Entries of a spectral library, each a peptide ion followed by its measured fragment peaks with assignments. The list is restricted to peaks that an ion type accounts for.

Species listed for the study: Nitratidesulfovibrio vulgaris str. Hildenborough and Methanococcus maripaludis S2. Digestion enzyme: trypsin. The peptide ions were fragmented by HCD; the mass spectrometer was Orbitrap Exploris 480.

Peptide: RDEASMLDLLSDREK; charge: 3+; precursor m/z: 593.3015
104.053/21 = immonium M
129.103/33 = y1-H2O
147.113/22 = y1
559.248/40 = b5
634.318/95 = y5
690.291/77 = b6
747.403/64 = y6
860.489/23 = y7
918.402/100 = b8
975.518/40 = y8
1031.490/28 = b9
Reliability: confident

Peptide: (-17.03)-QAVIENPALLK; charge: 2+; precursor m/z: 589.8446
102.055/5 = immonium E
129.102/14 = y1-H2O
130.087/6 = y1-NH3
147.113/15 = y1
215.139/8 = int(IE-CO)
243.135/16 = int(IE)
254.151/13 = a3
260.197/11 = y2
282.144/14 = b3
282.181/7 = int(PAL)
283.141/6 = int(NPA)
357.178/6 = int(IEN)
373.282/8 = y3
541.372/42 = y5
655.416/51 = y6
766.448/12 = y7-H2O
784.459/100 = y7
897.542/31 = y8
Reliability: confident

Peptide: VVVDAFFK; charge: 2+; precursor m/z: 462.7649
120.081/7 = immonium F
129.102/13 = y1-H2O
130.086/7 = y1-NH3
147.113/15 = y1
171.150/96 = a2
199.145/34 = b2
215.103/3 = int(VD)
276.170/4 = y2-H2O
286.140/16 = int(VDA)
294.182/25 = y2
334.141/9 = int(DAF)
433.209/11 = int(VDAF)
441.250/11 = y3
481.209/5 = int(DAFF)
512.288/25 = y4
627.315/28 = y5
726.384/100 = y6
825.452/24 = y7
Reliability: confident

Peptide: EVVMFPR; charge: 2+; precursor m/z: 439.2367
102.055/6 = a1
104.053/9 = immonium M
120.081/18 = immonium F
175.120/22 = y1
201.124/56 = a2
203.122/12 = int(VM-CO)
211.108/8 = b2-H2O
229.120/16 = b2
231.116/8 = int(VM)
255.146/17 = y2-NH3
272.173/27 = y2
310.178/15 = b3-H2O
402.216/5 = y3-NH3
419.242/62 = y3
550.283/100 = y4
649.352/96 = y5
Reliability: confident